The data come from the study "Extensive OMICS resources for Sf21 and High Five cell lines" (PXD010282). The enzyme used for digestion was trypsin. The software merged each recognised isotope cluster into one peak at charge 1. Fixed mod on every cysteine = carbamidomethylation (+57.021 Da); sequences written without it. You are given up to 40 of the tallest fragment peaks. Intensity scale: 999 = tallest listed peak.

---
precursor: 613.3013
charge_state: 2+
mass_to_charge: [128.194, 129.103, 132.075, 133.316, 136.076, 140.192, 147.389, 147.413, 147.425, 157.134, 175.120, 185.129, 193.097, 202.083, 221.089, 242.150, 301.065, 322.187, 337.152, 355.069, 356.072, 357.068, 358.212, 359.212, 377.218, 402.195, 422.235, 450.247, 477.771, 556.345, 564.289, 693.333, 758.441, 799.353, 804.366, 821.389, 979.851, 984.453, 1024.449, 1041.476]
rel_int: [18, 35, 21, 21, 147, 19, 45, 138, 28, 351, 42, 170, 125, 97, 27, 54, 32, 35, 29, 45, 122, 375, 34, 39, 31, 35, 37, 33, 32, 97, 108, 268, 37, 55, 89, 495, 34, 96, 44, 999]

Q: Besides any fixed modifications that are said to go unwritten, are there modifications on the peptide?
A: The answer is no.

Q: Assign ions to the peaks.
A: 175.120 (y1); 322.187 (y2); 450.247 (y3); 564.289 (y4); 693.333 (y5); 821.389 (y6); 984.453 (y7); 1041.476 (y8); 185.129 (b2); 242.150 (b3); 804.366 (y6-17); 402.195 (y6-18^2); 1024.449 (y8-17); 157.134 (a2); 136.076 (Y immonium)

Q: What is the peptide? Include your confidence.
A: ALGYQENQFR
P(correct): 99%

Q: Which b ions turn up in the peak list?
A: b2 and b3.